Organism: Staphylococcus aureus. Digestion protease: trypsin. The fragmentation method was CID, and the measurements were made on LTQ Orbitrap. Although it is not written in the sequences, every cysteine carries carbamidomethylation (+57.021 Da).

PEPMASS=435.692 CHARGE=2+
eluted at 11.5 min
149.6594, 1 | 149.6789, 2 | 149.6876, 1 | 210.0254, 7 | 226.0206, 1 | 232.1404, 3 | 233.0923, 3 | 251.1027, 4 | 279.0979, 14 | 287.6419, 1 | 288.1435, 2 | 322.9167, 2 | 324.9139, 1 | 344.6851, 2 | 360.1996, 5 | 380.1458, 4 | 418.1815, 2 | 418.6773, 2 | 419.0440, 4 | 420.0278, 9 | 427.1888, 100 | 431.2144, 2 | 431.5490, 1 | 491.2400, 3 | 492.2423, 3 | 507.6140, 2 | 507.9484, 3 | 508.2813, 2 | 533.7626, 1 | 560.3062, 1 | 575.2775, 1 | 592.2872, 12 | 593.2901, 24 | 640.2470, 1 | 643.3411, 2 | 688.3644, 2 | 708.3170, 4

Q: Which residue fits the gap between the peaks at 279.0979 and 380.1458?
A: A gap of 101.0479 fits threonine (T), residue mass 101.0477.

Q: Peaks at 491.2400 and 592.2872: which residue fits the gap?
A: The gap comes to 101.0472. The residue that fits is threonine (T), residue mass 101.0477.

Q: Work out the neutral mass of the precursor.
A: Result 869.369 Da; calc: (m/z − 1.00728) × 2.

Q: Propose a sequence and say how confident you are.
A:
1) YDTMQGR	secure

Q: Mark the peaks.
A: {"232.1404": "y2", "251.1027": "a2", "279.0979": "b2", "287.6419": "y5-H2O(2+)", "360.1996": "y3", "380.1458": "b3", "491.2400": "y4", "592.2872": "y5"}

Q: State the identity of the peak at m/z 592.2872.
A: The ion at m/z 592.2872 is y5, corresponding to the last 5 residues (TMQGR), charge 1+.